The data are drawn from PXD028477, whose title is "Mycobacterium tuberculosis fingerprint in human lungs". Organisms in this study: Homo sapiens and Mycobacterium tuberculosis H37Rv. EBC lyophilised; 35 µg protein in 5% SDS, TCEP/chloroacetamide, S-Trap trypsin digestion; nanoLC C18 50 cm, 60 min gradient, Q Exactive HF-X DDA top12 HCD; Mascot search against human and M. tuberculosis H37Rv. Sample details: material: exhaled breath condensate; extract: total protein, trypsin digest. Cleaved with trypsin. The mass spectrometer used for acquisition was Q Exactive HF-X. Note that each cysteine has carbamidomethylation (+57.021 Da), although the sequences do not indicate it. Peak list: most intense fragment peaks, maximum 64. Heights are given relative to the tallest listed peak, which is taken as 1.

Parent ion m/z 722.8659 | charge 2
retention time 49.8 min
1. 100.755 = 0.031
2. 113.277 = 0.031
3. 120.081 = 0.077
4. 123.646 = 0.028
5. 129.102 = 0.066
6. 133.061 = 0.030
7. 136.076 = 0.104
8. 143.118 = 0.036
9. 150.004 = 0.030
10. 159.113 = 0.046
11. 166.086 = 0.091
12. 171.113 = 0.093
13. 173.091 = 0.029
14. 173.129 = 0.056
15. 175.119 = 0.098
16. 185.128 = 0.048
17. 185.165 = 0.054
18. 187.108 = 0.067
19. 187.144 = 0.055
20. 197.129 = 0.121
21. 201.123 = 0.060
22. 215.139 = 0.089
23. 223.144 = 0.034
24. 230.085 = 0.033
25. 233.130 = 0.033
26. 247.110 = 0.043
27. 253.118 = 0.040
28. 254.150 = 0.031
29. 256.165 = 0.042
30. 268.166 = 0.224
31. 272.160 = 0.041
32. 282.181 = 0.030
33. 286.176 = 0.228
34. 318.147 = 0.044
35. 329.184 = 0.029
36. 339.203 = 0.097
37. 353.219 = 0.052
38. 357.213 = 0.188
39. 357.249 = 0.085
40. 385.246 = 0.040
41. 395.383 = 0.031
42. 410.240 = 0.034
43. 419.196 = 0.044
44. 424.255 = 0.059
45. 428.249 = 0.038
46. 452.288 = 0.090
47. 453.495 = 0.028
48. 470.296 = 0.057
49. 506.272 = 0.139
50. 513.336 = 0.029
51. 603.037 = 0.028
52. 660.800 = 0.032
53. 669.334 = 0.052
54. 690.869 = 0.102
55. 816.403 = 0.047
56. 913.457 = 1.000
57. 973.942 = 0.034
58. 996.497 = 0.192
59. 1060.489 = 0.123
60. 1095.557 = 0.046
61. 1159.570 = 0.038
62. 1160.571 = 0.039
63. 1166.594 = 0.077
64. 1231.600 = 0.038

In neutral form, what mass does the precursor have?
Using (m/z − 1.00728) × 2, the mass is 1443.717 Da.

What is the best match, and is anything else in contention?
ITAVM[Oxidation]PFYPYAR - very high, 99%

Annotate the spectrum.
120.081 (immonium F); 136.076 (immonium Y); 143.118 (internal-AV-CO); 171.113 (internal-AV); 173.091 (internal-TA); 175.119 (y1); 187.144 (a2); 197.129 (b2-H2O); 215.139 (b2); 247.110 (internal-VM[Oxidation]); 254.150 (internal-TAV-H2O); 268.166 (b3-H2O); 272.160 (internal-TAV); 286.176 (b3); 318.147 (internal-AVM[Oxidation]); 357.249 (a4); 385.246 (b4); 419.196 (internal-TAVM[Oxidation]); 506.272 (y4); 669.334 (y5); 690.869 (p-CH4SO++); 816.403 (y6); 913.457 (y7); 996.497 (y8-CH4SO); 1060.489 (y8); 1095.557 (y9-CH4SO); 1159.570 (y9); 1160.571 (y9 isotope); 1166.594 (y10-CH4SO)